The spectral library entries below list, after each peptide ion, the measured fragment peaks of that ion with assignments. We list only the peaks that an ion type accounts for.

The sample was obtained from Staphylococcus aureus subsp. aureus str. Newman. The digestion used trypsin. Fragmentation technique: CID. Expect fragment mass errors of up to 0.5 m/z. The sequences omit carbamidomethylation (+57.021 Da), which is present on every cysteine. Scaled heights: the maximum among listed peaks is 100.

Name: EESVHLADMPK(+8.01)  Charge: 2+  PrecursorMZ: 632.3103
252.17[3] y2
383.26[12] y3
410.36[3] y7^2
503.39[6] y9^2
564.26[3] b5-H2O
569.37[9] y5
582.31[2] b5
623.32[100] parent-H2O^2
677.33[4] b6-H2O
682.45[7] y6
695.45[3] b6
819.51[14] y7
863.48[11] b8-H2O
864.53[2] b8-H2O M+1
881.52[14] b8
994.51[5] b9-H2O
1005.72[3] y9
Confidence: 0.99